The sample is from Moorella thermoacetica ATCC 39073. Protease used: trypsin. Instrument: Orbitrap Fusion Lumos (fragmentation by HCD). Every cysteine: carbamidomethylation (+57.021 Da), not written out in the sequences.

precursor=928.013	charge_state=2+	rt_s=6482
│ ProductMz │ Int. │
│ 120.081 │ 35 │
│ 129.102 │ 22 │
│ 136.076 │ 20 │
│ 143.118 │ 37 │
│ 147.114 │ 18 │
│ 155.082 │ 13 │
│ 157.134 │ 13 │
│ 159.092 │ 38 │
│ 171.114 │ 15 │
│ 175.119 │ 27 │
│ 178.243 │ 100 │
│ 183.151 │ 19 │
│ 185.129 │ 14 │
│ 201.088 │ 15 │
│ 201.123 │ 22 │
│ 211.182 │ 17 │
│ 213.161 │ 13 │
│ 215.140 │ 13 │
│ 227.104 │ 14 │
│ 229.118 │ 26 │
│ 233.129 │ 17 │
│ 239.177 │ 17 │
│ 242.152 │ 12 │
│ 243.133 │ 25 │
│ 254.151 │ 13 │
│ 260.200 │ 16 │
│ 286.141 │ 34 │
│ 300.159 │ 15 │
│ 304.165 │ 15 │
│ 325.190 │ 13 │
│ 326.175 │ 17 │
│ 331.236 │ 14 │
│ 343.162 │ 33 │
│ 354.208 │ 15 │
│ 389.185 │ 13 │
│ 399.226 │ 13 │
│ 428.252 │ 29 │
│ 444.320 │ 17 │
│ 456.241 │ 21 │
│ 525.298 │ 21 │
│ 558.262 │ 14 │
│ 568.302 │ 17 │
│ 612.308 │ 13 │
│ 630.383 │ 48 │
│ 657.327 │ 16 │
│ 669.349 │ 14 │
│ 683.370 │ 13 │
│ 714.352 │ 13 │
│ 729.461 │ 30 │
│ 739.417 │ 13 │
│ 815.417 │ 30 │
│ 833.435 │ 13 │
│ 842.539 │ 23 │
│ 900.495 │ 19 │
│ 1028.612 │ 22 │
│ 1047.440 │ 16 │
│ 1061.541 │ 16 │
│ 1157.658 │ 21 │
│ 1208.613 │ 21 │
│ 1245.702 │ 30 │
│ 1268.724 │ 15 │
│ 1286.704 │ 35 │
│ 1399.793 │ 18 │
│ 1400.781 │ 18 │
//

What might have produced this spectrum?
1. GIDGLLEEWLVGELALK [99%]

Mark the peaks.
y1 at 147.114, y2 at 260.200, y3 at 331.236, y4 at 444.320, y6 at 630.383, y7 at 729.461, y8 at 842.539, y9 at 1028.612, y10 at 1157.658, y11 at 1286.704, y12 at 1399.793, b2 at 171.114, b3 at 286.141, b4 at 343.162, b5 at 456.241, y1-H2O at 129.102, a2 at 143.118, a5 at 428.252, int GEL at 300.159, int IDGL at 399.226, int LEEW at 558.262, imm. W at 159.092